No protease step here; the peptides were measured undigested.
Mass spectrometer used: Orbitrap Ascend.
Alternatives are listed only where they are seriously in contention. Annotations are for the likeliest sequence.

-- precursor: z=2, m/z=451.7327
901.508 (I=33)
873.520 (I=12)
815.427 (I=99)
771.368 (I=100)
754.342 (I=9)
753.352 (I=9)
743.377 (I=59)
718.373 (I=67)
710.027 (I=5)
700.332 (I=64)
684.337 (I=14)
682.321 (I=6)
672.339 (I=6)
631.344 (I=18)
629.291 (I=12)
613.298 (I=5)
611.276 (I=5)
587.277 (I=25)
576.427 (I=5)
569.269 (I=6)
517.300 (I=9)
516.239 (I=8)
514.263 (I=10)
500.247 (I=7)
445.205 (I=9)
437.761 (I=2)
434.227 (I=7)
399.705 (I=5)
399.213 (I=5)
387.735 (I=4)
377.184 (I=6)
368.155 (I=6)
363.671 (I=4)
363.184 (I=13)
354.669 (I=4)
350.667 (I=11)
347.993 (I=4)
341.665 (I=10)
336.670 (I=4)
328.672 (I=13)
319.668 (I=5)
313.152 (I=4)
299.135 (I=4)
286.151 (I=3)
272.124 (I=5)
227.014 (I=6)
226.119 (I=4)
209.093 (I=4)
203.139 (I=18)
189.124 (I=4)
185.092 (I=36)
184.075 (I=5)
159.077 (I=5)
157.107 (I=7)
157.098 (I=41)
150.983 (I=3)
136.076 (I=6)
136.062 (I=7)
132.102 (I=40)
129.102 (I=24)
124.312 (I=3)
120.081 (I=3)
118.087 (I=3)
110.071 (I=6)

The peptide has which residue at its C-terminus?
Leucine or isoleucine, i.e. L/I.

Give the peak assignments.
  132.102 y(1)
  203.139 y(2)
  517.300 y(5)
  631.344 y(6)
  718.373 y(7)
  815.427 y(8)
  185.092 b(2)
  272.124 b(3)
  514.263 b(5)
  629.291 b(6)
  700.332 b(7)
  350.667 b(7)(2+)
  771.368 b(8)
  399.213 y(8)-H2O(2+)
  399.705 y(8)-NH3(2+)
  368.155 b(4)-H2O
  611.276 b(6)-H2O
  682.321 b(7)-H2O
  341.665 b(7)-H2O(2+)
  753.352 b(8)-H2O
  754.342 b(8)-NH3
  377.184 b(8)-H2O(2+)
  157.098 a(2)
  299.135 int PSN
  445.205 int SNKD
  613.298 int PSNKDA

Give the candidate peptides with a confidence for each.
SPSNKDAAL 0.99